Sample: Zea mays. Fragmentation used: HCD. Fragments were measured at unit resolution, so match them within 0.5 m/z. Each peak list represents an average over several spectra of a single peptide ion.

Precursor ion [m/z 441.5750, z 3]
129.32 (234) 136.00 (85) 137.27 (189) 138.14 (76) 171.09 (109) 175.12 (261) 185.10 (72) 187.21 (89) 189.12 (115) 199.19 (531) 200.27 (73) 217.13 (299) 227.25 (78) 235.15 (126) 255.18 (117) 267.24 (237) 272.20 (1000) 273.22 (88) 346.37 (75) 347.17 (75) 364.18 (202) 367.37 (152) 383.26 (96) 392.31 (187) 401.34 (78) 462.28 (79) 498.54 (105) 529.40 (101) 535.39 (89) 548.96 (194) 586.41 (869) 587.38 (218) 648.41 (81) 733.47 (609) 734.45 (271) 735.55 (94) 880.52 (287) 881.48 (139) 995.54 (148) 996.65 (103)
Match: IITDFFGKEPR
Certainty: firm
PTMs: none
Calculated mass: 1321.7030 Da
Order not fixed by the main ion series: none
Peaks accounted for:
129.32 (234) [?] 136.00 (85) [?] 137.27 (189) [?] 138.14 (76) [?] 171.09 (109) [?] 175.12 (261) [y1] 185.10 (72) [?] 187.21 (89) [?] 189.12 (115) [?] 199.19 (531) [a2] 200.27 (73) [?] 217.13 (299) [?] 227.25 (78) [b2] 235.15 (126) [?] 255.18 (117) [y2-17] 267.24 (237) [?] 272.20 (1000) [y2] 273.22 (88) [?] 346.37 (75) [?] 347.17 (75) [?] 364.18 (202) [?] 367.37 (152) [y6^2+] 383.26 (96) [y3-18] 392.31 (187) [?] 401.34 (78) [y3] 462.28 (79) [?] 498.54 (105) [y8^2+] 529.40 (101) [y4] 535.39 (89) [?] 548.96 (194) [y9^2+] 586.41 (869) [y5] 587.38 (218) [y5 isotope] 648.41 (81) [?] 733.47 (609) [y6] 734.45 (271) [y6 isotope] 735.55 (94) [?] 880.52 (287) [y7] 881.48 (139) [y7 isotope] 995.54 (148) [y8] 996.65 (103) [y8 isotope]